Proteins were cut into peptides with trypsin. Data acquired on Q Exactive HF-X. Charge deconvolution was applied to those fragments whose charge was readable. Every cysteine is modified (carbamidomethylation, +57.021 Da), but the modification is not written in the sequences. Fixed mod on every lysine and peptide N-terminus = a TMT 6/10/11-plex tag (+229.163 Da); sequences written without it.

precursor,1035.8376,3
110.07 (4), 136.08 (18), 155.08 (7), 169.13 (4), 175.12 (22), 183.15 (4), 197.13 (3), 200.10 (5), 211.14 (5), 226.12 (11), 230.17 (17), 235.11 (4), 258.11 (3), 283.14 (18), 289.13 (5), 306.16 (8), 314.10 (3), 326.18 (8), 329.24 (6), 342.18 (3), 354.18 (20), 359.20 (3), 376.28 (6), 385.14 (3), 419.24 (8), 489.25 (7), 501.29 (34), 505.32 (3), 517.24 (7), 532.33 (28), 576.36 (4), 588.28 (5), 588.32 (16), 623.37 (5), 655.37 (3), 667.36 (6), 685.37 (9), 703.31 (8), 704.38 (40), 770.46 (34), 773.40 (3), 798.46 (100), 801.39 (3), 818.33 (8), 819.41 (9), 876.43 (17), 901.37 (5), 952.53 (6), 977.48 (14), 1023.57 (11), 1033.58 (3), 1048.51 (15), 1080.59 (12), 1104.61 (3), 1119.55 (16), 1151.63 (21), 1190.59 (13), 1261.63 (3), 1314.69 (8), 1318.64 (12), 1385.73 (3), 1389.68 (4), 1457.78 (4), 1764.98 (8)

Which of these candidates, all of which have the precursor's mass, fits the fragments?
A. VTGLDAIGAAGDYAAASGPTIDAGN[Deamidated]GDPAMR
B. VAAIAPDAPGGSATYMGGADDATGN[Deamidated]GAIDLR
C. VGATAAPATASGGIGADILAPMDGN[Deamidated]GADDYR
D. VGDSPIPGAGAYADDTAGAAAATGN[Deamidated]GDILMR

Choice D, VGDSPIPGAGAYADDTAGAAAATGN[Deamidated]GDILMR.

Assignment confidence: 0.99
Ion assignments:
  798.46 b6
  704.38 y6
  501.29 b3
  770.46 a6
  532.33 y4
  175.12 y1
  1151.63 b11
  354.18 int(PGAGA)
  283.14 int(PGAG)
  136.08 Y immonium
  230.17 intact tag
  876.43 y8
  588.32 b4
  1119.55 y11
  1048.51 y10
  977.48 y9
  1190.59 y12
  1318.64 y14
  1080.59 b10
  1023.57 b9
  226.12 int(PGA)
  685.37 b5
  819.41 y7
  419.24 y3
  1314.69 b12
  306.16 y2
  517.24 int(PGAGAY)
  155.08 int(PG)
  329.24 b1
  952.53 b8
  667.36 b5-H2O
  289.13 y2-NH3
  211.14 int(PI)
  200.10 int(AGA)
  183.15 int(PI-CO)
  235.11 int(AY)
  1389.68 y15
  801.39 y7-H2O
  1385.73 b13
  1261.63 y13